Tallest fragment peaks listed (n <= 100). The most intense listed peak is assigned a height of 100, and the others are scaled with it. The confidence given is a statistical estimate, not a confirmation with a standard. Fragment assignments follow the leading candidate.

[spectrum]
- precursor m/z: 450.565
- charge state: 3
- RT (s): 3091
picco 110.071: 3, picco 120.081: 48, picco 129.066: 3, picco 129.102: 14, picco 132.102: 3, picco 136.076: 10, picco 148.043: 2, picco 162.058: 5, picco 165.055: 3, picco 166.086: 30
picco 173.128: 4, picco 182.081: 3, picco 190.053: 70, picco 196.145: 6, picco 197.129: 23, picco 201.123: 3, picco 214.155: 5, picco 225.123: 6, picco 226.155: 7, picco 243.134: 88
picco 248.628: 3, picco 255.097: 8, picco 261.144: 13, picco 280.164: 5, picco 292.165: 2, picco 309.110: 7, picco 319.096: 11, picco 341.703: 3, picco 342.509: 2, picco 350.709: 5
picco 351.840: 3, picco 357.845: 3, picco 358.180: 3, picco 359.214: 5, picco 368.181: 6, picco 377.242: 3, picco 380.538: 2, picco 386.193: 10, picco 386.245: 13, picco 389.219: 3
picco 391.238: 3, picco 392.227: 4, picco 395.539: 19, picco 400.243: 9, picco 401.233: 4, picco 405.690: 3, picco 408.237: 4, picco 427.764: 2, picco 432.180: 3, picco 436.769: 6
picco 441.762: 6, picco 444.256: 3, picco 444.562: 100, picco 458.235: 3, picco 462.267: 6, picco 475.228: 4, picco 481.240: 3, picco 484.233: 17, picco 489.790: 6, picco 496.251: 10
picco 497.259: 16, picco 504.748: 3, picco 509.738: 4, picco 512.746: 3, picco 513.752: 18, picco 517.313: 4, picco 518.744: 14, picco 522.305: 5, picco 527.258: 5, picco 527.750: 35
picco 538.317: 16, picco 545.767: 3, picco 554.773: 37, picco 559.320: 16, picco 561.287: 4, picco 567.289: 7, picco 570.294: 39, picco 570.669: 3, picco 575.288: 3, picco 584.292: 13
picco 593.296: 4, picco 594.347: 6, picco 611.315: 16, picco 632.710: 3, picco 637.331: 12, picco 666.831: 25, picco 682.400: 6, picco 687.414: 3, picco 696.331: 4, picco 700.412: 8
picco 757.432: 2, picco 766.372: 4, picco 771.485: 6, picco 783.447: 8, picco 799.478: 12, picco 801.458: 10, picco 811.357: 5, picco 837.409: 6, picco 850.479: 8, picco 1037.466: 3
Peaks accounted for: 444.562 = precursor-H2O³⁺, 120.081 = Imm-F, 554.773 = y9²⁺, 527.750 = b9-NH3²⁺, 166.086 = y1, 484.233 = b8-NH3²⁺, 611.315 = y10²⁺, 497.259 = y8²⁺, 584.292 = b10-NH3²⁺, 637.331 = y5, 496.251 = b4-NH3, 567.289 = b5-NH3, 225.123 = b2-NH3, 837.409 = y7, 811.357 = b7-NH3, 522.305 = y4, 214.155 = a2, 527.258 = b9-H2O²⁺, 766.372 = y6, 696.331 = b6-NH3, 405.690 = b7-H2O²⁺, 545.767 = y9-H2O²⁺, 248.628 = b4-NH3²⁺
Best hit: QIDRAEDRSIF - confident
Modifications: none | Calculated mass: 1348.6735 Da | Matched intensity: 37% | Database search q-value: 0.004 | Protein match: Carbamoyl-phosphate synthase [ammonia], mitochondrial (CPS1, P31327) | Position in protein: 1082-1092 | Residues the ladder does not order: R8-I10

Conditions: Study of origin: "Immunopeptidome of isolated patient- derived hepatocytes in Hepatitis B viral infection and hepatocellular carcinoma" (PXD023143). The sample derives from Homo sapiens. The sample: extract: HLA-I bound peptides (immunoprecipitation). No protease was added before measurement. Spectra were recorded on Orbitrap Fusion Lumos using HCD fragmentation.